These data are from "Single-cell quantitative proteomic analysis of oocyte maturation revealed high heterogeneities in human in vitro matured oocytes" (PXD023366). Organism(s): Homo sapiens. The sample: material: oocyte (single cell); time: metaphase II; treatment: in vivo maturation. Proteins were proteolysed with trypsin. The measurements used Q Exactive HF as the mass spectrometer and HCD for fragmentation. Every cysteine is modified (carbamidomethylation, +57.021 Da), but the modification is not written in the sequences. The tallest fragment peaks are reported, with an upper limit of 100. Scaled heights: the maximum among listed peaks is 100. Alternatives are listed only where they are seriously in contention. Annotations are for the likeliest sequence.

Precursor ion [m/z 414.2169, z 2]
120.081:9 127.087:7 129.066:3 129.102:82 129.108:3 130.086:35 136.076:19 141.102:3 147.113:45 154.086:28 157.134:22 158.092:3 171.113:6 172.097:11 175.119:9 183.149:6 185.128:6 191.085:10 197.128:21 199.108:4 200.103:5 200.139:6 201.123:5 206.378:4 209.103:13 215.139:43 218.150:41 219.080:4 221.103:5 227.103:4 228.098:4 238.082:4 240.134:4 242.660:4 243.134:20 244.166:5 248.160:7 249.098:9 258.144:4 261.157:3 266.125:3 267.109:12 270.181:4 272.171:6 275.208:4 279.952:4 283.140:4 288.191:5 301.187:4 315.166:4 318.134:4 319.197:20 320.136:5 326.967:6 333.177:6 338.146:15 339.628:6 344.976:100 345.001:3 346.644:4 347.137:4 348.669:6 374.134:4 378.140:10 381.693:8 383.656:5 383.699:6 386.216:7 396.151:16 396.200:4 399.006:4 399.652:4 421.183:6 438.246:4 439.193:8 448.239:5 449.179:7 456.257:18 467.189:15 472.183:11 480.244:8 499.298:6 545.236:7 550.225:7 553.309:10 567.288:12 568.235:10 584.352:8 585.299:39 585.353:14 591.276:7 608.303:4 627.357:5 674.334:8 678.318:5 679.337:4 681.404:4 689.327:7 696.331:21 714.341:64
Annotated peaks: y1-H2O (129.10), y1-NH3 (130.09), y1 (147.11), a2 (215.14), b2 (243.13), y2 (248.16), y3-H2O (301.19), y3 (319.20), internal-EHA-H2O (320.14), internal-EHA (338.15), y6-H2O++ (348.67), internal-EEH-H2O (378.14), internal-EEH (396.15), y4-H2O (438.25), internal-EHAT (439.19), y4 (456.26), internal-EEHA (467.19), y5-H2O (567.29), y5 (585.30), y6-H2O (696.33), y6 (714.34)
Shortlist:
1. IEEHATK - 99%
Modifications: none
Calculated monoisotopic mass: 826.4185 Da
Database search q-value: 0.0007
Source protein: Protein disulfide-isomerase A4 (PDIA4, P13667)
Position in protein: 631-637
Organism: Homo sapiens
Neutral mass: 826.419 Da
Specificity: one end was not made by the enzyme